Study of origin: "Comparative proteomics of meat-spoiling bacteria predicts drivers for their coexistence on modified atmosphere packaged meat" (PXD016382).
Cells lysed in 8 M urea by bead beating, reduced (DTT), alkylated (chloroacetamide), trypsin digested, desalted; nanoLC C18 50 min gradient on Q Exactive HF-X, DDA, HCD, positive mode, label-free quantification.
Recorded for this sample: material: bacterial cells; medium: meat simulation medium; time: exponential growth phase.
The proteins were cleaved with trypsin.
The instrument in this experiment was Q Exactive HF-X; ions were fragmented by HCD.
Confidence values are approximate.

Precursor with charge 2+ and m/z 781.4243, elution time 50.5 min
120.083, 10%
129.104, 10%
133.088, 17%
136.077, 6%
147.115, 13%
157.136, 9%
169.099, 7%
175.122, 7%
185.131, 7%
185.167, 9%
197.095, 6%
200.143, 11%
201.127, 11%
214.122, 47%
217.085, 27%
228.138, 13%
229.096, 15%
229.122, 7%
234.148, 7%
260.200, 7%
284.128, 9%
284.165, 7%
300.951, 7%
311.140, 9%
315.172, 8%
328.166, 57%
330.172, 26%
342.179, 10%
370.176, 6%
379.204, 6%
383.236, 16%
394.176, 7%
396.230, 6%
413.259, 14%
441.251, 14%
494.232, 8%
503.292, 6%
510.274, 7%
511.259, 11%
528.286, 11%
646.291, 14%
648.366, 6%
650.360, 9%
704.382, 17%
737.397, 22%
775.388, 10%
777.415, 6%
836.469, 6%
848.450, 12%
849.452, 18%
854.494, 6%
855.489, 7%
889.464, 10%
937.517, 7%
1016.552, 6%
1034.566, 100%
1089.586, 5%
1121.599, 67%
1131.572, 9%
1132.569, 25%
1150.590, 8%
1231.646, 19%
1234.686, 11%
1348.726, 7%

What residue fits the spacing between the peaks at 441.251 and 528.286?
The distance between the peaks is 87.035, which fits the residue mass of serine (S), 87.032.

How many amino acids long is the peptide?
14 residues in total.

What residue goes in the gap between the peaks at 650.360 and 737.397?
Between the peaks lies a gap of 87.037, matching serine (S), for which the residue mass is 87.032.

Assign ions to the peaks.
147.115 → y1 +K
260.200 → y2 +L
503.292 → y4 +QD
650.360 → y5 +F
737.397 → y6 +S
836.469 → y7 +V
937.517 → y8 +T
1034.566 → y9 +P
1121.599 → y10 +S
1234.686 → y11 +L
1348.726 → y12 +N
214.122 → b2 +VN
328.166 → b3 +N
441.251 → b4 +L
528.286 → b5 +S
129.104 → y1-H2O
1016.552 → y9-H2O
197.095 → b2-NH3
311.140 → b3-NH3
510.274 → b5-H2O
511.259 → b5-NH3
413.259 → a4
200.143 → internal NL-CO
201.127 → internal LS
228.138 → internal NL
229.096 → internal NN
229.122 → internal DL
315.172 → internal NLS
120.083 → immonium F

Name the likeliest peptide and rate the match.
#1 VNNLSPTVSFQDLK (99%)

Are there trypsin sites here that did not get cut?
Missed sites: 0.

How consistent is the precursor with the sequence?
+12.3 ppm, based on a calculated m/z of 781.4147.

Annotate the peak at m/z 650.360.
The identity of the m/z 650.360 peak is y5: the last 5 residues (FQDLK), charge 1+.